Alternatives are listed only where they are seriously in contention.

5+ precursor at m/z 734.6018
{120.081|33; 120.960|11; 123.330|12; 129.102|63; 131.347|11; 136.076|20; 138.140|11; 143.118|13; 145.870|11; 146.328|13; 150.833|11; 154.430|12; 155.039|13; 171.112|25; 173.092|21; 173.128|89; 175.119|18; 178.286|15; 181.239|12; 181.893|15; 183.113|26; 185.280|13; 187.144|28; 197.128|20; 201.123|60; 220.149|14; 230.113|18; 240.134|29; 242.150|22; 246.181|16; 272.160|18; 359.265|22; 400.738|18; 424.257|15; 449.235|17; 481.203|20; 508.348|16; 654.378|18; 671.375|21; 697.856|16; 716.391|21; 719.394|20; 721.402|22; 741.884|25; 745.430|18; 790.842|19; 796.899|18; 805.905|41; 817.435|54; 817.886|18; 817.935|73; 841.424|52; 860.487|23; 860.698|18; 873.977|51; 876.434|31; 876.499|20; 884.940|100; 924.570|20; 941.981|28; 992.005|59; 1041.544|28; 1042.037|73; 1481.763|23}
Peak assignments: 246.181 y2, 359.265 y3, 242.150 y6^3, 1481.763 y13, 805.905 y14^2, 841.424 y15^2, 884.940 y16^2, 992.005 y18^2, 1041.544 y19^2, 201.123 b2, 129.102 y1-H2O, 796.899 y14-H2O^2, 876.434 y16-NH3^2, 183.113 b2-H2O, 400.738 b7-H2O^2, 173.128 a2, 272.160 internal TLG, 120.081 imm F
ID: SLFKLQTLGLTQGTVVTISAEGEDEQKAVEHLVK [highly likely]
Modified residues: none; Theoretical neutral mass: 3667.9673 Da; Error: +1.5 ppm; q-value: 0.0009; Protein's organism: Escherichia coli; Residues whose order the peaks leave open: S1-L2, F3-V15, T17-I18, G22-A28, V29-H31, V33-K34

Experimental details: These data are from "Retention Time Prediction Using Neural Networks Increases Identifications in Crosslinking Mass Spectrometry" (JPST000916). The sample comes from Escherichia coli. The sample: material: Fanconi anaemia monoubiquitin ligase complex; extract: SCX fractionation; fraction: SCX 25 to 28. Proteins were cut into peptides with trypsin. The instrument in this experiment was Q Exactive.